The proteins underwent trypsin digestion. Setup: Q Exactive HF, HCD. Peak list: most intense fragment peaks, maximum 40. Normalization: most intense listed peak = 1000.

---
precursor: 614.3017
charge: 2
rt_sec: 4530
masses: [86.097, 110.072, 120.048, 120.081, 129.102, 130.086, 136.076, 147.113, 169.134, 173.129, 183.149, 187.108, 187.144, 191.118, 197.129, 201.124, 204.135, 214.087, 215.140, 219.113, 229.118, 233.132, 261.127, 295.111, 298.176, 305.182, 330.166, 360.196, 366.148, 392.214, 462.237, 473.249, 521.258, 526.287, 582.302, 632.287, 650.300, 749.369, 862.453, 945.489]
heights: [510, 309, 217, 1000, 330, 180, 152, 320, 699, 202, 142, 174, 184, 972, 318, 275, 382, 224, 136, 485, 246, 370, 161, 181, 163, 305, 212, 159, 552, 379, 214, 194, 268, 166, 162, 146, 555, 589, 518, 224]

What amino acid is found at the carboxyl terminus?
K (lysine).

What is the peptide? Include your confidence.
AFM[Oxidation]LVEESTGK
Estimated confidence: 0.99
Close rivals: none

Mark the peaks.
| m/z | ion |
|---|---|
| 86.097 | imm. L/I |
| 120.081 | imm. F |
| 129.102 | y1-H2O+ |
| 130.086 | y1-NH3+ |
| 147.113 | y1+ |
| 187.108 | y2-NH3+ |
| 191.118 | a2+ |
| 201.124 | int(VE-CO) |
| 204.135 | y2+ |
| 219.113 | b2+ |
| 229.118 | int(VE) |
| 233.132 | int(M[Oxidation]L-CO) |
| 261.127 | int(M[Oxidation]L) |
| 295.111 | int(FM[Oxidation]) |
| 305.182 | y3+ |
| 360.196 | int(M[Oxidation]LV) |
| 366.148 | b3+ |
| 392.214 | y4+ |
| 521.258 | y5+ |
| 582.302 | parent-CH4SO++ |
| 632.287 | y6-H2O+ |
| 650.300 | y6+ |
| 749.369 | y7+ |
| 862.453 | y8+ |
| 945.489 | y9-CH4SO+ |

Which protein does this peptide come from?
MOSC domain-containing protein (CELE_F22B8.7, O45394, Caenorhabditis elegans), residues 80 to 90.

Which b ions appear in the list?
b2 and b3.

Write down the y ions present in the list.
y1, y2, y3, y4, y5, y6, y7 and y8.